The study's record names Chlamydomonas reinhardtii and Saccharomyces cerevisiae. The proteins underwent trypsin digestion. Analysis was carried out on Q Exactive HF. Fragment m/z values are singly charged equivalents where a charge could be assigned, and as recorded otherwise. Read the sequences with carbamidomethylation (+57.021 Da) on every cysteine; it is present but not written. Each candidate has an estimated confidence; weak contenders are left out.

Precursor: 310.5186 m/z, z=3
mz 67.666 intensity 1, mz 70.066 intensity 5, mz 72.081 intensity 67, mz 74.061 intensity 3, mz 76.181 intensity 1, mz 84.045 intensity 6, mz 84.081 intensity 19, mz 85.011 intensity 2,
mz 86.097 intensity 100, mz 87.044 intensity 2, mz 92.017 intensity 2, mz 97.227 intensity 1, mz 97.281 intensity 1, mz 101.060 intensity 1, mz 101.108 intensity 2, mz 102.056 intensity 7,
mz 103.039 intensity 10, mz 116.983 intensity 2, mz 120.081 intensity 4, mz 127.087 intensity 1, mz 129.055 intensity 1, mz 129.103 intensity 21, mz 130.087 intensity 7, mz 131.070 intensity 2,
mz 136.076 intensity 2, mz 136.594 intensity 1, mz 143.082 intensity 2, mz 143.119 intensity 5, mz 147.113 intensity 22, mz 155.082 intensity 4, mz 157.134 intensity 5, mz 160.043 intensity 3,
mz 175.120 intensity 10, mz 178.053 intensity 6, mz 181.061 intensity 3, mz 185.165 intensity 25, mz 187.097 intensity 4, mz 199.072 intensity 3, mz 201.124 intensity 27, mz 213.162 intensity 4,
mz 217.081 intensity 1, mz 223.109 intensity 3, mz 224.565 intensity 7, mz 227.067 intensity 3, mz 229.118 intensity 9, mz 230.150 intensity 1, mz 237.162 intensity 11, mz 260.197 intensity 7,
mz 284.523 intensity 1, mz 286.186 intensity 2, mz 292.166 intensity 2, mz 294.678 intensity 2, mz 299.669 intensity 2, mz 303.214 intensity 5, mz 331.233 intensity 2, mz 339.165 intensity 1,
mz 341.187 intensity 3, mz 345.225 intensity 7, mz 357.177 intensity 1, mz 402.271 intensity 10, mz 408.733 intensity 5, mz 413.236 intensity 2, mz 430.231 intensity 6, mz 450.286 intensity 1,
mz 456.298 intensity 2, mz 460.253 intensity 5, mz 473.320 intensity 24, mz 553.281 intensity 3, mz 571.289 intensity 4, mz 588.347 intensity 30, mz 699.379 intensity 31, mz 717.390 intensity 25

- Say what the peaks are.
  72.081 is imm. V, 74.061 is y1++, 84.045 is imm. E-H2O, 84.081 is imm. K-NH3, 86.097 is imm. L/I, 101.108 is imm. K, 102.056 is imm. E, 129.103 is y1-H2O, 130.087 is y1-NH3, 147.113 is y1, 185.165 is a2, 201.124 is int(VE-CO), 213.162 is b2, 229.118 is int(VE), 237.162 is y4++, 286.186 is y2-NH3, 294.678 is y5++, 303.214 is y2, 408.733 is y7++, 456.298 is y4-NH3, 473.320 is y4, 588.347 is y5, 699.379 is y6-H2O, 717.390 is y6

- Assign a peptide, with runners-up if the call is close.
  LVEDGIRK 99%